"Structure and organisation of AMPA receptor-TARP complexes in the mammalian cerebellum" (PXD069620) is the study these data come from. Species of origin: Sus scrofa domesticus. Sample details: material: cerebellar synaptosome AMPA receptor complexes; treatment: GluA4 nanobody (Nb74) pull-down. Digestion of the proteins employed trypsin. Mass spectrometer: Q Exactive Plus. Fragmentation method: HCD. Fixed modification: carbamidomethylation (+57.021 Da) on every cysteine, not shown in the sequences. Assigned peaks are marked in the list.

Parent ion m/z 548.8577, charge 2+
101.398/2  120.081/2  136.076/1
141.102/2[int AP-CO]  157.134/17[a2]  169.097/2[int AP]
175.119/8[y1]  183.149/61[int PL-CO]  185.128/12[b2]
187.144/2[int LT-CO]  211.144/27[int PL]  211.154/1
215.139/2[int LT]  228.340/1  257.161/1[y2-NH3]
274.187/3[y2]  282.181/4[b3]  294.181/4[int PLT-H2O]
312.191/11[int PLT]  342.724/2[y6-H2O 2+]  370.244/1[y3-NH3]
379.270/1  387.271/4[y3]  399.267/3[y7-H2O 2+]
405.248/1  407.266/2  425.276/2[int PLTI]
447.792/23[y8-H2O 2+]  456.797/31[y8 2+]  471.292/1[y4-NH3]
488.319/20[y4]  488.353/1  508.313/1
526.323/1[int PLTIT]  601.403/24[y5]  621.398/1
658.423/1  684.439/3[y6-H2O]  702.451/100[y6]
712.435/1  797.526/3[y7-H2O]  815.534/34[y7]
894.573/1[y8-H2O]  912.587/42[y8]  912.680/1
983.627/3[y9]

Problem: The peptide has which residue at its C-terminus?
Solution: R = arginine.

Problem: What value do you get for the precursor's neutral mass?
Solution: The value is 1095.701 Da, the product of (m/z − 1.00728) and 2.

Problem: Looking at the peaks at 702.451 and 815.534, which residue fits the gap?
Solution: The gap equals 113.083 and corresponds to leucine or isoleucine (L/I), which has a residue mass of 113.084.

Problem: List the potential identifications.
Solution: IAPLTITLVR
Confidence: very strong, 99%

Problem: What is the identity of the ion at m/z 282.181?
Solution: Assignment for m/z 282.181: b3, i.e. the first 3 residues (IAP), charge 1+.